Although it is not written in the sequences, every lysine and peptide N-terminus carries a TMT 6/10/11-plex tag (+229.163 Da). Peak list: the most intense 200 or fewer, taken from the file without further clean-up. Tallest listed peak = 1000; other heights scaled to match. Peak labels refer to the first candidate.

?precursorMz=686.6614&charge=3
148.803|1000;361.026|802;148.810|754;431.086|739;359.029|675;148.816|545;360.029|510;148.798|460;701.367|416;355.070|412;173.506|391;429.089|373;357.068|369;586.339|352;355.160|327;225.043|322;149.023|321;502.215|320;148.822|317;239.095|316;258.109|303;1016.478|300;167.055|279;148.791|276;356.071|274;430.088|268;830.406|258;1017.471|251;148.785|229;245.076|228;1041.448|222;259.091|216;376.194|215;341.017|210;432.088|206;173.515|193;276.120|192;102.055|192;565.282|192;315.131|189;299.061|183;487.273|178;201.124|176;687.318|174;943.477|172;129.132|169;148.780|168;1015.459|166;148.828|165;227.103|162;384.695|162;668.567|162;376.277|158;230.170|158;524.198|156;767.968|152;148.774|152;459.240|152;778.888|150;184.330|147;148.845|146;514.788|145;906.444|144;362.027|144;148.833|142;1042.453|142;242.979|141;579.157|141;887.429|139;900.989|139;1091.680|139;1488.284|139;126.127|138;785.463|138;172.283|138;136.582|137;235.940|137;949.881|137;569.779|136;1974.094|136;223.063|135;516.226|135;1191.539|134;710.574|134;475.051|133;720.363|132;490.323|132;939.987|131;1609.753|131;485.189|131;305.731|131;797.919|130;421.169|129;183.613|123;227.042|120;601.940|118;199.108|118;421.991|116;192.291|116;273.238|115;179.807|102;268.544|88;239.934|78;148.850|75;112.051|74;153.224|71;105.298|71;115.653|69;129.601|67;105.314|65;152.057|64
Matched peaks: 102.055 is imm(E); 126.127 is tag reporter; 129.132 is tag reporter; 230.170 is whole tag; 258.109 is y2-H2O; 259.091 is y2-NH3; 276.120 is y2; 485.189 is y4-NH3; 487.273 is b3; 502.215 is y4; 586.339 is b4; 701.367 is b5; 830.406 is b6; 887.429 is b7; 1016.478 is b8
Rank 1: GEAVDEGEIAENLPEQE
Conf.: 0.90
Also possible: -
Monoisotopic mass: 2056.9640 Da
Precursor error: -0.8 ppm
Bond coverage: 8 of 16
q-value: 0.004
Precursor neutral mass: 2056.962 Da
Cleavage: one end was not made by the enzyme
Order not fixed by the main ion series: G1-A3, I9-L13, P14-E15, Q16-E17

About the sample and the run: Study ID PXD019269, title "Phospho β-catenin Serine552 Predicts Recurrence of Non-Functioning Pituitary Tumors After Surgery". The origin of the sample is Homo sapiens. Conditions of this sample: material: pituitary tumour tissue; clinical group: non-functioning pituitary tumour; extract: TiO2 phosphopeptide enrichment; tmt channels: non-invasive/non-recurrent (126), invasive (127, 129), recurrent (130); fraction: bRPLC fraction 7. The protein sample was treated with trypsin for digestion. Tandem mass spectra were obtained on LTQ Orbitrap by means of HCD fragmentation.